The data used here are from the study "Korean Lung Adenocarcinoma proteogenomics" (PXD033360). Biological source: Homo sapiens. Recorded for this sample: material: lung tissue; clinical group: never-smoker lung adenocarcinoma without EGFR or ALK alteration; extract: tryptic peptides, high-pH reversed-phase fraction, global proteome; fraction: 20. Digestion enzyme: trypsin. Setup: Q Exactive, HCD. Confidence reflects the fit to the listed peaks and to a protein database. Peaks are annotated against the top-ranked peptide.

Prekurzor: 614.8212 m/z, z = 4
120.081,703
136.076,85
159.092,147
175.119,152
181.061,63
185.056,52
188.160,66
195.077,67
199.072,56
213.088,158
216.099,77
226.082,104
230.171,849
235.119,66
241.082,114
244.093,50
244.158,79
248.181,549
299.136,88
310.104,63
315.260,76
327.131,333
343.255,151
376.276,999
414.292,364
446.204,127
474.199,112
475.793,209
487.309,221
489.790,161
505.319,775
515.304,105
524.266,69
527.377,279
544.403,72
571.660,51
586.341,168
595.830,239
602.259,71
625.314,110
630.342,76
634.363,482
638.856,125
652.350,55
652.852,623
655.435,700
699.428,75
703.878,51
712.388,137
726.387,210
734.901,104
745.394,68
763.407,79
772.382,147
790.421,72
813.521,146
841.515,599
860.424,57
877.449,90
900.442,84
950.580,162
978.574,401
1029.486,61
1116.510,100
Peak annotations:
y1 +K[TMT6plex] 376.276
y2 +E 505.319
y3 +E 634.363
y4 +E 763.407
y5 +N 877.449
b1 +[TMT6plex]-L 343.255
b2 +A 414.292
b3 +L 527.377
b4 +Q 655.435
b5 +W 841.515
b6 +H 978.574
b6^2 489.790
b8^2 +PD 595.830
b9^2 +N 652.852
b10^2 +F 726.387
b11^2 +Q 790.421
y2-H2O 487.309
y2-H2O^2 244.158
y4-H2O 745.394
y5-NH3 860.424
a1 315.260
a5 813.521
a6 950.580
internal PD 213.088
internal NE-CO 216.099
internal NE-H2O 226.082
internal HP 235.119
internal NE 244.093
internal PDN 327.131
internal PDNF 474.199
internal PDNFQ 602.259
imm. F 120.081
imm. W 159.092
cleaved tag 230.171
Proposed peptide: [TMT6plex]-LALQWHPDNFQNEEEK[TMT6plex] [99%]
Modified residues: a TMT 6/10/11-plex tag on the N-terminus and a TMT 6/10/11-plex tag on K16
Molecular formula: C105[13C]8H168N26[15N]2O33
Precursor error: +0.8 ppm
Explained intensity: 75%
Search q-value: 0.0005
From protein: DnaJ homolog subfamily C member 3 (DNAJC3, Q13217)
Position in protein: 417-432